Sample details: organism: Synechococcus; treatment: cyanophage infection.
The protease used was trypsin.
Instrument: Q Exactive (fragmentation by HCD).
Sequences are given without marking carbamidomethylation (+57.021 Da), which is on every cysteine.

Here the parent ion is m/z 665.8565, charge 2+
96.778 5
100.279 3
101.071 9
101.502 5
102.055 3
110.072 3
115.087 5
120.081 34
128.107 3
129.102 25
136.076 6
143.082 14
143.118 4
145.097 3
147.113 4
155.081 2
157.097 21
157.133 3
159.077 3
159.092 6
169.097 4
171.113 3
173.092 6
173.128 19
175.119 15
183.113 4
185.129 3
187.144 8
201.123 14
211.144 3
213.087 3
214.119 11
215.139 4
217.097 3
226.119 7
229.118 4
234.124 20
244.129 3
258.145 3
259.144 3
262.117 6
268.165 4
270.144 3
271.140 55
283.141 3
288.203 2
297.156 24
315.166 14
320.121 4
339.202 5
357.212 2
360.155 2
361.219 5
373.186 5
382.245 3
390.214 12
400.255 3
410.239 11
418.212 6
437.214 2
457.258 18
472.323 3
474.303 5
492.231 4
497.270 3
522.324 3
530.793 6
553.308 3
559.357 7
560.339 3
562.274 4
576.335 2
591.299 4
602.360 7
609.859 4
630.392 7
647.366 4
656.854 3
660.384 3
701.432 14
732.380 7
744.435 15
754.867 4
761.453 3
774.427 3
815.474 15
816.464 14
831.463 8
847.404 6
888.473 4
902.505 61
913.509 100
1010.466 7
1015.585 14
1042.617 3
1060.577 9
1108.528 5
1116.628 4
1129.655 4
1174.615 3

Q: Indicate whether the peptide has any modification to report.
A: No, none.

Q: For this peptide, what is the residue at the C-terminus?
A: R = arginine.

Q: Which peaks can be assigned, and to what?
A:
* 175.119 = y(1)+
* 361.219 = y(3)+
* 474.303 = y(4)+
* 602.360 = y(5)+
* 701.432 = y(6)+
* 816.464 = y(7)+
* 913.509 = y(8)+
* 457.258 = y(8)++
* 1060.577 = y(9)+
* 530.793 = y(9)++
* 1174.615 = y(10)+
* 157.097 = b(2)+
* 271.140 = b(3)+
* 418.212 = b(4)+
* 129.102 = a(2)+
* 390.214 = a(4)+
* 656.854 = parent-H2O++
* 360.155 = FPD internal
* 101.071 = imm Q
* 120.081 = imm F

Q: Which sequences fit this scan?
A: GVNFPDVQLSVR - very high
Probably co-isolated: AAATISANASAIIR, charge 2, m/z 665.38; its peaks: b(2)+ 143.082, b(3)+ 214.119, y(2)+ 288.203, b(4)+ 315.166, y(4)+ 472.323, y(5)+ 559.357, y(6)+ 630.392, y(7)+ 744.435, y(8)+ 815.474, y(9)+ 902.505, y(10)+ 1015.585